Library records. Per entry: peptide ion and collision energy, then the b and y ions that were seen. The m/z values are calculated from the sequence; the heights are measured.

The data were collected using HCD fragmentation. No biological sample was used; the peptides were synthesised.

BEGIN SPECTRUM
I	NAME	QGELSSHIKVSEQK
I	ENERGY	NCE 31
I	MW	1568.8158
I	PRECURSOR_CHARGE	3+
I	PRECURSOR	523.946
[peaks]
<147.113, 619> [y_1]
<186.087, 52> [b_2]
<275.171, 182> [y_2]
<359.708, 47> [y_6++]
<416.250, 32> [y_7++]
<484.780, 158> [y_8++]
<491.246, 140> [y_4]
<528.296, 312> [y_9++]
<571.812, 1000> [y_10++]
<590.314, 261> [y_5]
<628.354, 415> [y_11++]
<692.875, 61> [y_12++]
<718.409, 248> [y_6]
<831.493, 133> [y_7]
END SPECTRUM

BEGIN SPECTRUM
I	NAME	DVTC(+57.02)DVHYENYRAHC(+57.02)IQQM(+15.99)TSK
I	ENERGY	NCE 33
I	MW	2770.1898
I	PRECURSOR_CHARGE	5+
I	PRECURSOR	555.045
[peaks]
<147.113, 1000> [y_1]
<215.103, 935> [b_2]
<234.145, 455> [y_2]
<335.193, 194> [y_3]
<482.228, 272> [y_4]
<610.286, 442> [y_5]
<694.648, 978> [y_16+++]
<727.670, 367> [y_17+++]
<738.345, 675> [y_6]
<766.013, 771> [y_18+++]
<819.356, 701> [y_19+++]
<851.429, 276> [y_7]
<891.406, 218> [y_14++]
<972.938, 264> [y_15++]
END SPECTRUM

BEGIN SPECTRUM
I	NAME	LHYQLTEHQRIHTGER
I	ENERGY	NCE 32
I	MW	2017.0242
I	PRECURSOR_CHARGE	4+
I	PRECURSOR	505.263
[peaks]
<175.119, 117> [y_1]
<181.095, 203> [y_3++]
<231.619, 14> [y_4++]
<251.150, 682> [b_2]
<300.148, 16> [y_5++]
<361.183, 76> [y_3]
<378.536, 241> [y_9+++]
<378.706, 12> [b_6++]
<414.214, 114> [b_3]
<421.550, 40> [y_10+++]
<434.741, 86> [y_7++]
<436.227, 16> [b_10+++]
<455.232, 63> [y_11+++]
<462.231, 149> [y_4]
<492.927, 102> [y_12+++]
<498.770, 330> [y_8++]
<535.613, 78> [y_13+++]
<542.272, 115> [b_4]
<567.300, 538> [y_9++]
<572.297, 36> [b_14+++]
<589.968, 596> [y_14+++]
<599.290, 46> [y_5]
<631.821, 365> [y_10++]
<635.654, 216> [y_15+++]
<653.836, 52> [b_10++]
<655.356, 42> [b_5]
<682.345, 585> [y_11++]
<712.374, 41> [y_6]
<738.887, 1000> [y_12++]
<802.916, 238> [y_13++]
<884.448, 80> [y_14++]
<885.446, 32> [b_7]
END SPECTRUM

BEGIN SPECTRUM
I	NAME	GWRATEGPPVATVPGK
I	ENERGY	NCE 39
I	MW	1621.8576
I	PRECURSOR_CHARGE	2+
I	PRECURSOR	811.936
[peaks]
<147.113, 254> [y_1]
<204.134, 585> [y_2]
<244.108, 47> [b_2]
<301.187, 1000> [y_3]
<400.209, 59> [b_3]
<400.255, 42> [y_4]
<428.209, 220> [b_8++]
<471.246, 20> [b_4]
<476.735, 228> [b_9++]
<526.270, 43> [b_10++]
<572.294, 32> [b_5]
<701.337, 193> [b_6]
<758.358, 277> [b_7]
<855.411, 81> [b_8]
<1051.532, 64> [b_10]
<1122.569, 63> [b_11]
<1223.617, 105> [b_12]
<1322.685, 29> [b_13]
END SPECTRUM

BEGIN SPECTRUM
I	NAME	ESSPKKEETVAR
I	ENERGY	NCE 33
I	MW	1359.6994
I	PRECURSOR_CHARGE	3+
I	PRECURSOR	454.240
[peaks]
<175.119, 354> [y_1]
<246.156, 510> [y_2]
<345.224, 483> [y_3]
<446.272, 707> [y_4]
<480.777, 358> [y_8++]
<529.304, 1000> [y_9++]
<572.820, 401> [y_10++]
<575.315, 365> [y_5]
<616.336, 398> [y_11++]
<704.357, 477> [y_6]
<832.452, 423> [y_7]
END SPECTRUM

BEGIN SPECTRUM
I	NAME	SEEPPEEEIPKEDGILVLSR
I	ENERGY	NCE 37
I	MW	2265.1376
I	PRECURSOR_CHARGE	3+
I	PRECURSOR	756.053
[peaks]
<175.119, 216> [y_1]
<217.082, 150> [b_2]
<262.151, 31> [y_2]
<346.124, 139> [b_3]
<375.235, 126> [y_3]
<443.177, 250> [b_4]
<474.303, 77> [y_4]
<565.332, 70> [y_10++]
<587.388, 170> [y_5]
<613.859, 202> [y_11++]
<669.273, 46> [b_6]
<757.493, 463> [y_7]
<798.315, 37> [b_7]
<872.520, 219> [y_8]
<912.491, 89> [y_16++]
<927.358, 61> [b_8]
<1001.563, 330> [y_9]
<1129.658, 129> [y_10]
<1226.710, 1000> [y_11]
<1339.794, 68> [y_12]
<1468.837, 32> [y_13]
END SPECTRUM

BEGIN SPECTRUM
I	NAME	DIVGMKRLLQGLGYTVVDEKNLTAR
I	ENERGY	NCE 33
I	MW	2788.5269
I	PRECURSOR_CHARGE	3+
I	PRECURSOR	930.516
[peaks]
<175.119, 1000> [y_1]
<229.118, 881> [b_2]
<328.187, 152> [b_3]
<385.208, 111> [b_4]
<516.249, 110> [b_5]
<523.285, 166> [y_9++]
<574.331, 240> [y_5]
<691.403, 122> [b_13++]
<702.426, 233> [y_6]
<823.458, 343> [b_15++]
<831.468, 315> [y_7]
<946.495, 741> [y_8]
<980.040, 179> [b_18++]
<1045.564, 751> [y_9]
<1144.632, 445> [y_10]
<1211.693, 143> [b_11]
<1231.681, 376> [y_22++]
<1245.680, 281> [y_11]
END SPECTRUM

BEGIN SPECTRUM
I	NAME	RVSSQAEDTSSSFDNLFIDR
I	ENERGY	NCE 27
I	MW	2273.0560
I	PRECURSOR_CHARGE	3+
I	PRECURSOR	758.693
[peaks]
<175.119, 237> [y_1]
<256.177, 58> [b_2]
<279.653, 44> [b_5++]
<290.146, 408> [y_2]
<315.172, 98> [b_6++]
<343.209, 56> [b_3]
<379.693, 165> [b_7++]
<389.216, 14> [y_6++]
<403.230, 481> [y_3]
<430.241, 51> [b_4]
<437.207, 168> [b_8++]
<487.731, 626> [b_9++]
<520.264, 90> [y_8++]
<531.247, 67> [b_10++]
<550.298, 1000> [y_4]
<558.299, 371> [b_5]
<563.780, 45> [y_9++]
<607.296, 27> [y_10++]
<629.337, 451> [b_6]
<650.812, 26> [y_11++]
<663.382, 227> [y_5]
<749.326, 56> [b_14++]
<758.379, 878> [b_7]
<777.425, 371> [y_6]
<806.348, 70> [b_15++]
<862.890, 217> [b_16++]
<873.406, 514> [b_8]
<892.452, 688> [y_7]
<936.424, 27> [b_17++]
<974.454, 293> [b_9]
<1039.521, 513> [y_8]
<1061.486, 212> [b_10]
<1126.553, 430> [y_9]
<1148.518, 141> [b_11]
<1213.585, 356> [y_10]
<1235.550, 140> [b_12]
<1300.617, 192> [y_11]
<1401.664, 45> [y_12]
<1497.645, 25> [b_14]
<1516.691, 31> [y_13]
END SPECTRUM

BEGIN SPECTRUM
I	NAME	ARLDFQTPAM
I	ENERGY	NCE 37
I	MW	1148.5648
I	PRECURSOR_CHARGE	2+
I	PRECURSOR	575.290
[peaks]
<150.058, 365> [y_1]
<221.095, 287> [y_2]
<228.146, 67> [b_2]
<318.148, 1000> [y_3]
<419.196, 110> [y_4]
<456.257, 759> [b_4]
<603.325, 424> [b_5]
<731.383, 769> [b_6]
<832.431, 787> [b_7]
<1000.521, 185> [b_9]
END SPECTRUM

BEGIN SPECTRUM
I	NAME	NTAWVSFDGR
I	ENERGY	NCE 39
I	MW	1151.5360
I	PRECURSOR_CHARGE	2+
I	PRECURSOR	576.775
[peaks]
<175.119, 129> [y_1]
<216.098, 820> [b_2]
<232.140, 1000> [y_2]
<287.135, 178> [b_3]
<347.167, 63> [y_3]
<473.214, 31> [b_4]
<494.236, 88> [y_4]
<572.283, 22> [b_5]
<581.268, 632> [y_5]
<680.336, 621> [y_6]
<866.416, 583> [y_7]
<937.453, 344> [y_8]
END SPECTRUM

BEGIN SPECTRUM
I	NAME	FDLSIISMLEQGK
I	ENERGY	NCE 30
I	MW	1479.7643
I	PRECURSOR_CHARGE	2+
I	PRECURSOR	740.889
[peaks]
<147.113, 139> [y_1]
<204.134, 135> [y_2]
<263.103, 469> [b_2]
<332.193, 158> [y_3]
<376.187, 234> [b_3]
<461.235, 177> [y_4]
<463.219, 264> [b_4]
<574.320, 162> [y_5]
<576.303, 155> [b_5]
<689.387, 49> [b_6]
<705.360, 202> [y_6]
<792.392, 810> [y_7]
<905.476, 1000> [y_8]
<1018.560, 258> [y_9]
<1105.592, 338> [y_10]
<1218.676, 120> [y_11]
END SPECTRUM

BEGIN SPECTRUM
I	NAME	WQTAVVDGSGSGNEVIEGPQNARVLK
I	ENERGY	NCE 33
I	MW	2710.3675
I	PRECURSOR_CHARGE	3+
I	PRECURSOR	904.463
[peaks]
<147.113, 119> [y_1]
<260.197, 62> [y_2]
<315.145, 669> [b_2]
<359.265, 57> [y_3]
<416.193, 263> [b_3]
<487.230, 162> [b_4]
<491.793, 157> [y_9++]
<515.366, 101> [y_4]
<556.315, 80> [y_10++]
<586.298, 118> [b_5]
<586.404, 129> [y_5]
<612.857, 56> [y_11++]
<700.446, 120> [y_6]
<812.444, 64> [y_15++]
<855.960, 78> [y_16++]
<884.471, 118> [y_17++]
<925.558, 342> [y_8]
<956.498, 376> [y_19++]
<982.579, 1000> [y_9]
<1014.011, 317> [y_20++]
<1063.545, 448> [y_21++]
<1111.622, 724> [y_10]
<1113.080, 116> [y_22++]
<1148.598, 68> [y_23++]
<1199.122, 223> [y_24++]
<1224.706, 487> [y_11]
<1323.774, 176> [y_12]
<1623.881, 94> [y_15]
END SPECTRUM

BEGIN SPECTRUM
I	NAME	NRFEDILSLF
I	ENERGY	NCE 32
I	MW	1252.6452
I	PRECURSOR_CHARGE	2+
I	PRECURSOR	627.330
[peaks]
<166.086, 1000> [y_1]
<279.170, 301> [y_2]
<331.648, 59> [b_5++]
<662.289, 679> [b_5]
<775.373, 755> [b_6]
<888.457, 400> [b_7]
<975.489, 693> [b_8]
<1088.573, 170> [b_9]
END SPECTRUM

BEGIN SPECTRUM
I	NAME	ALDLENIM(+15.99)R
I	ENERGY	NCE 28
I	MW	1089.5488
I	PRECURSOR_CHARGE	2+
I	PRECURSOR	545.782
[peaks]
<175.119, 64> [y_1]
<185.128, 404> [b_2]
<300.155, 503> [b_3]
<322.154, 100> [y_2]
<396.208, 39> [y_6++]
<413.239, 43> [b_4]
<435.238, 68> [y_3]
<453.721, 38> [y_7++]
<510.263, 62> [y_8++]
<542.282, 27> [b_5]
<549.281, 301> [y_4]
<656.325, 9> [b_6]
<678.324, 506> [y_5]
<769.409, 13> [b_7]
<791.408, 322> [y_6]
<906.435, 1000> [y_7]
<916.444, 12> [b_8]
<1019.519, 16> [y_8]
END SPECTRUM